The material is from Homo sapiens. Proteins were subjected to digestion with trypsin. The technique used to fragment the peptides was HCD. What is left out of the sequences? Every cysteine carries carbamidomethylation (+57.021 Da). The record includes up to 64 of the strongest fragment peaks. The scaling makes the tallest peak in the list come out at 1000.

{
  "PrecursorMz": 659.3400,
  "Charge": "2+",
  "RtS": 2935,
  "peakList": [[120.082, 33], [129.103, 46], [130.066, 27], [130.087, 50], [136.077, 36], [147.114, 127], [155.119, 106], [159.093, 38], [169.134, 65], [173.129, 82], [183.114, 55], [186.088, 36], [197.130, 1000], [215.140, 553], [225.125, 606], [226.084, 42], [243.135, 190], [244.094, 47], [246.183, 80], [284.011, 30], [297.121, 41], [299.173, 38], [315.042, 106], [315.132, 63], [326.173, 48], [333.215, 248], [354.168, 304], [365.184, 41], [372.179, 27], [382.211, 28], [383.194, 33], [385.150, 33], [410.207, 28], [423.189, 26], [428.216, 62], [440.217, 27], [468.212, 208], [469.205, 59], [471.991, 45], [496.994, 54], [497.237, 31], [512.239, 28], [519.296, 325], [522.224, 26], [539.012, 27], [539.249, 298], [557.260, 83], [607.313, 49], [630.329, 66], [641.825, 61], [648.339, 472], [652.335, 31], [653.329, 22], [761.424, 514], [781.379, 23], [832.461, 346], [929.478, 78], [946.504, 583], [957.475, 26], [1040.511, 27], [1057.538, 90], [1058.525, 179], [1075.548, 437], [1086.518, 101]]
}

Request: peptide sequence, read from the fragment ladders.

The precursor m/z of 659.3400 at charge 2+ translates to a neutral mass of 1316.665 Da.

From a start of water plus a proton (19.018), the y ions read from the C-terminal end:
y1 147.114: +128.096 = K
y2 246.183: +99.069 = V
y3 333.215: +87.032 = S
y4 519.296: +186.081 = W
y5 648.339: +129.043 = E
y6 761.424: +113.085 = L/I
y7 832.461: +71.037 = A
y8 946.504: +114.043 = N
y9 1075.548: +129.044 = E
Taking the last y ion from MH+ leaves 242.12 = possibly E + L/I, or K + N

Here is the b series, read from the N-terminus and starting from a proton (1.007):
b2 243.135: +242.128 = possibly E + L/I, or K + N
b3 372.179: +129.044 = E
b5 557.260: +185.081 = possibly A + N, or G + Q

What the steps support is [242.128]ENALEWSVK; they leave the rest open. Any L could be I.

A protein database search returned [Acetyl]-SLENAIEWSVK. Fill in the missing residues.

- [Acetyl]-SL: calculated 242.127, observed 242.128
Peptide mass: 1316.661 Da (calculated).

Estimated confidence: 99%
Ion assignments: 147.114 is y1 | 246.183 is y2 | 333.215 is y3 | 519.296 is y4 | 648.339 is y5 | 761.424 is y6 | 832.461 is y7 | 946.504 is y8 | 1075.548 is y9 | 243.135 is b2 | 372.179 is b3 | 557.260 is b5 | 129.103 is y1-H2O | 130.087 is y1-NH3 | 630.329 is y5-H2O | 929.478 is y8-NH3 | 1057.538 is y9-H2O | 1058.525 is y9-NH3 | 225.125 is b2-H2O | 354.168 is b3-H2O | 468.212 is b4-H2O | 539.249 is b5-H2O | 652.335 is b6-H2O | 781.379 is b7-H2O | 215.140 is a2 | 186.088 is internal NA | 226.084 is internal EN-H2O | 244.094 is internal EN | 297.121 is internal ENA-H2O | 299.173 is internal NAI | 315.132 is internal ENA | 428.216 is internal LENA | 159.093 is immonium W